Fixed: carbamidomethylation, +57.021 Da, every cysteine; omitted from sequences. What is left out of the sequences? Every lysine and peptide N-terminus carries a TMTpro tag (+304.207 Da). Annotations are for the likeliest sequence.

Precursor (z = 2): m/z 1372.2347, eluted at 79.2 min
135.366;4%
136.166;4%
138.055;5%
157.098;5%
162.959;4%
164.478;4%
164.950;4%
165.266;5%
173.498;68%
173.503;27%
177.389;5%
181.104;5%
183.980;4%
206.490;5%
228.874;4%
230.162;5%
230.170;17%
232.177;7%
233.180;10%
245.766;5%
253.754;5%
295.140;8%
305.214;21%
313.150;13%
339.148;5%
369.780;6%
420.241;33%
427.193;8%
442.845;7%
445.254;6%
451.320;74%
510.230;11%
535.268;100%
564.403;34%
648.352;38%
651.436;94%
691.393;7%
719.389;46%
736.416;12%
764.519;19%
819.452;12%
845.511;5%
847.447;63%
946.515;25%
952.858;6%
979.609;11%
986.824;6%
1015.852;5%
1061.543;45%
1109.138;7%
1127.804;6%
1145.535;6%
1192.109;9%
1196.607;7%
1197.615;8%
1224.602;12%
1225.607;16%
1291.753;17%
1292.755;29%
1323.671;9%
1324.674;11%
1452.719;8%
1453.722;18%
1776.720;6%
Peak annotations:
| m/z | ion |
|---|---|
| 535.27 | b2 |
| 651.44 | y3 |
| 451.32 | y1 |
| 847.45 | b5 |
| 719.39 | b4 |
| 1061.54 | b7 |
| 648.35 | b3 |
| 564.40 | y2 |
| 420.24 | b1 |
| 946.52 | b6 |
| 305.21 | tag ion |
| 764.52 | y4 |
| 1291.75 | y9 |
| 1225.61 | b8 isotope |
| 313.15 | internal-PSQ |
| 1224.60 | b8 |
| 819.45 | a5 |
| 1324.67 | b9 isotope |
| 979.61 | y6 |
| 1323.67 | b9 |
| 427.19 | internal-PSQN |
| 1452.72 | b10 |
| 295.14 | internal-PSQ-H2O |
| 1197.62 | a8 isotope |
| 691.39 | a4 |
| 1196.61 | a8 |
Proposed peptides:
1. DDIAQVDYVEPSQNTISLK [99%]
PTMs: only the fixed ones; Theoretical neutral mass: 2742.4573 Da; Precursor error: -0.9 ppm; Share of listed intensity explained: 68%; Bonds covered: 15 of 18; Species: Rattus norvegicus

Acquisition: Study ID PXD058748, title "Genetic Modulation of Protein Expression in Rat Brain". organism=Rattus norvegicus. Sample details: material: whole brain. Protein cleavage by trypsin. Fragmentation was carried out by HCD, with Orbitrap Fusion as the instrument.